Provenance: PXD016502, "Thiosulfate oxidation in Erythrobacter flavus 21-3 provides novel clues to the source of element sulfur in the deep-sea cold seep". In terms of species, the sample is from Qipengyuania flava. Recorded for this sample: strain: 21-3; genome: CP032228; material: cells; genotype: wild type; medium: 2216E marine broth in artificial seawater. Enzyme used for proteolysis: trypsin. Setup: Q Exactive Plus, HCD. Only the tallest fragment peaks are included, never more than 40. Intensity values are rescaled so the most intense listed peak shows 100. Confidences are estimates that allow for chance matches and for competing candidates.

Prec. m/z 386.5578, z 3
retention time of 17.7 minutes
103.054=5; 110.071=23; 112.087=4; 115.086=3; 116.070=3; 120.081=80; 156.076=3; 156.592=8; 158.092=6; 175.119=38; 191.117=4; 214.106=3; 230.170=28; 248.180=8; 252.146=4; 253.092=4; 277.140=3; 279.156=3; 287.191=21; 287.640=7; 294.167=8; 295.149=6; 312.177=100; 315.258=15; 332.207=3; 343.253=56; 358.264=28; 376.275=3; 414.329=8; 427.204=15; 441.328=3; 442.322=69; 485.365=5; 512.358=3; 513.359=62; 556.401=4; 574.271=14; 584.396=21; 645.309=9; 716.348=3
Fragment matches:
- y1 +R, 175.119
- y2 +H, 312.177
- y2(2+), 156.592
- y3 +D, 427.204
- y3(2+), 214.106
- y4 +F, 574.271
- y4(2+), 287.640
- y5 +A, 645.309
- y6 +A, 716.348
- b1 +[TMT6plex]-L, 343.253
- b2 +V, 442.322
- b3 +A, 513.359
- b4 +A, 584.396
- y1-17, 158.092
- y2-18, 294.167
- y2-17, 295.149
- a1, 315.258
- a2, 414.329
- a3, 485.365
- a4, 556.401
- int DH, 253.092
- immonium H, 110.071
- immonium R-17, 112.087
- immonium F, 120.081
- cleaved tag, 230.170
Assignment: [TMT6plex]-LVAAFDHR
Probability correct: 99%
Modifications: a TMT 6/10/11-plex tag on the N-terminus; Elemental formula: C50[13C]4H85N14[15N]O13; Error: -3.5 ppm; Backbone bonds with an ion: 7 of 7; Stretches of unproven order: none